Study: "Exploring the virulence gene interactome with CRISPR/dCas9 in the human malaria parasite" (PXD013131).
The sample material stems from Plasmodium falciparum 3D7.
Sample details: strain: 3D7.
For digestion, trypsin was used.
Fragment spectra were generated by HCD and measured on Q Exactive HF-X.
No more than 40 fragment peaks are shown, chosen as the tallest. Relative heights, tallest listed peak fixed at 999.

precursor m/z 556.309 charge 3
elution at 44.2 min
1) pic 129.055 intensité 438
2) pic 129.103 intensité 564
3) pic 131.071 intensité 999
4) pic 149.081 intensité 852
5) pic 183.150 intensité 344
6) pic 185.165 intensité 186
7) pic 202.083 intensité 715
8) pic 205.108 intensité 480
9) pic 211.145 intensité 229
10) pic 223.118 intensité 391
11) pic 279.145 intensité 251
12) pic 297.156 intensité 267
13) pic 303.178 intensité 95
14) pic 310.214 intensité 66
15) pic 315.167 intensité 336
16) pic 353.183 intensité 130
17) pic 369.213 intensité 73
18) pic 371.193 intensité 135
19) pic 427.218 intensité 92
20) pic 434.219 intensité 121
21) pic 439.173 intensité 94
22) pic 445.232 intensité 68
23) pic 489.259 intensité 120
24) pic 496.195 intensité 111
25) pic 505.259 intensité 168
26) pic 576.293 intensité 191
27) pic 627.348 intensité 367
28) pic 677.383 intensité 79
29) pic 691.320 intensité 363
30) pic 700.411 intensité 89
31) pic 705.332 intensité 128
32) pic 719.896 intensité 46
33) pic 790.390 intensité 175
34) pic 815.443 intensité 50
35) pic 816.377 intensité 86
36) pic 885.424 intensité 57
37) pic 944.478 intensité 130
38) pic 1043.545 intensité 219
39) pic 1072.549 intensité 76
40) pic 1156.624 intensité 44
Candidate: SNIVPIVEDARQPTK
Certainty: firm, 99%
Not ruled out: n/a
Modifications: none
Chemical formula: C72H123N21O24
Bond coverage: 8 of 14
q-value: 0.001
Source protein: rRNA 2'-O-methyltransferase fibrillarin (PF3D7_1407100, Q8IM23)
Position in protein: 212-226
Organism: Plasmodium falciparum
Precursor neutral mass: 1665.905 Da
Stretches of unproven order: S1-N2, A10-K15
Marked peaks: 700.411 y6 | 815.443 y7 | 944.478 y8 | 1043.545 y9 | 1156.624 y10 | 627.348 y11^2 | 202.083 b2 | 315.167 b3 | 129.103 y1-18 | 297.156 b3-18 | 310.214 int(IVP)